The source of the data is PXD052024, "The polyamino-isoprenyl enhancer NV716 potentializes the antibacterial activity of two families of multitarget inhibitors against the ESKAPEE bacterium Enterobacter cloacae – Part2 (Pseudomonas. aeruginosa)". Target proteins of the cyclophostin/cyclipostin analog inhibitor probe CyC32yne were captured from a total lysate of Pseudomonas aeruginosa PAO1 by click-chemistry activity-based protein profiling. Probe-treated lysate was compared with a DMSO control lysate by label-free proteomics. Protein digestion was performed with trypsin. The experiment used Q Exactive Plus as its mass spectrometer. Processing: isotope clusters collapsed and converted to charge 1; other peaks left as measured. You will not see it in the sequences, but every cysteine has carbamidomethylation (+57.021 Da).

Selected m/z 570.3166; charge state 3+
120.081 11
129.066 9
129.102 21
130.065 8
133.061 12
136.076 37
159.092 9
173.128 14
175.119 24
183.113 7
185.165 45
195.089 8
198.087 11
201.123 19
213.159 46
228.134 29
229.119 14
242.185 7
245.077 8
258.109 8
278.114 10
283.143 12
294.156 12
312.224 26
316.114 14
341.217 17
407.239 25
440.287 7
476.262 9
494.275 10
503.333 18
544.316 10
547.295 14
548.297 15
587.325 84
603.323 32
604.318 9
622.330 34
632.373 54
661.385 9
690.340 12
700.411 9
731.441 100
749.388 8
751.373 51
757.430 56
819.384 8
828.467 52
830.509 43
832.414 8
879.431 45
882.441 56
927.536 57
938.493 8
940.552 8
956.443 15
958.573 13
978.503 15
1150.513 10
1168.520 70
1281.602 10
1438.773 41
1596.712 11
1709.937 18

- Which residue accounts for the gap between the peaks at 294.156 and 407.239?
  A gap of 113.083 fits leucine or isoleucine (L/I), residue mass 113.084.

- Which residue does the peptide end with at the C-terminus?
  It is arginine (R).

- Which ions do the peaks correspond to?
  y1 +R 175.119; y4 +SLK 503.333; y5 +E 632.373; y6 +V 731.441; y7 +V 830.509; y8 +Q 958.573; y9++ +E 544.316; b2 +HG 195.089; b3 +V 294.156; b4 +I 407.239; b5 +S 494.275; b6 +Q 622.330; b7 +E 751.373; b8 +Q 879.431; b9 +V 978.503; y8-H2O 940.552; b5-H2O 476.262; b6-H2O 604.318

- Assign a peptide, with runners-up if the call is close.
  HGVISQEQVVESLKR (99%)

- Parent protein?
  Malate synthase G (glcB, Q9I636), residues 648 to 662.

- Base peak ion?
  Ion: y6. m/z: 731.441. Corresponds to the last 6 residues (VESLKR), charge 1+.